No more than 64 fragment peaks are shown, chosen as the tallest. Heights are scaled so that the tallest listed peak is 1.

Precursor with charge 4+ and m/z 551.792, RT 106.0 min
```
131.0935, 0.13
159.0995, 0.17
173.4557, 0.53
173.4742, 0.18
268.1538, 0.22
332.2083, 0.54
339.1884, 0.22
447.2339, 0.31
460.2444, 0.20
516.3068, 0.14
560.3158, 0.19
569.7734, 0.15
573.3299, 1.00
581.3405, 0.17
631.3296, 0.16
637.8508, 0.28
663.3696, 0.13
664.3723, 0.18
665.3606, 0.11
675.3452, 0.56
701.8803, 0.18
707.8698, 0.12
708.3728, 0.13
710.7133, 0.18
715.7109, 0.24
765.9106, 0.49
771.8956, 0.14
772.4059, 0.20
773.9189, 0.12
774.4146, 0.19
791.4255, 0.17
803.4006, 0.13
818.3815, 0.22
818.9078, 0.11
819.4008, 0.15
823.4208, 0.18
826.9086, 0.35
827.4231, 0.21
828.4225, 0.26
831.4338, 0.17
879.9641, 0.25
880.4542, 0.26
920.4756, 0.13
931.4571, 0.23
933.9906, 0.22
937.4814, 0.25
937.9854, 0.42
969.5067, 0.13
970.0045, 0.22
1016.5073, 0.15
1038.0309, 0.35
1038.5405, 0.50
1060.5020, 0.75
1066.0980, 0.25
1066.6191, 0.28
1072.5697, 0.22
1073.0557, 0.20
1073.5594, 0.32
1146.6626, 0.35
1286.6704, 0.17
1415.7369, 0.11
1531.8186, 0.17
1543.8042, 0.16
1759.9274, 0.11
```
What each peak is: 573.3299 z10++, 1060.5020 c8, 675.3452 c5, 332.2083 c2, 1038.5405 c17++ isotope, 765.9106 z13++, 937.9854 z16++ isotope, 1146.6626 z10+H, 1038.0309 c17++, 447.2339 c3, 637.8508 z11++, 937.4814 z16++, 879.9641 z15++, 931.4571 c7, 933.9906 c15++, 970.0045 c16++ isotope, 339.1884 z3, 268.1538 z2, 460.2444 z8++, 560.3158 c4, 701.8803 z12++, 823.4208 z14++, 664.3723 z6+H, 791.4255 z7, 1286.6704 c10, 1531.8186 z13+H, 771.8956 c12++, 131.0935 z1, 969.5067 c16++, 803.4006 c6, 663.3696 z6, 708.3728 c11++ isotope, 707.8698 c11++, 1759.9274 z15+H
Top hit: KWDLDQQELIQQIPNAHK [0.99]
Calculated monoisotopic mass: 2203.1386 Da
Matched intensity: 61%
Neutral mass: 2203.139 Da

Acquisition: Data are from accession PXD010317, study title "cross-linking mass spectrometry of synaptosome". This one is from Mus musculus. Sample conditions: run type: fraction series; strain: C57BL/6; material: hippocampus; extract: synaptosome fraction; treatment: DSSO cross-linking; fraction: SCX fraction 19. Proteolysis was carried out with trypsin. These are ETD spectra acquired on LTQ Orbitrap Elite.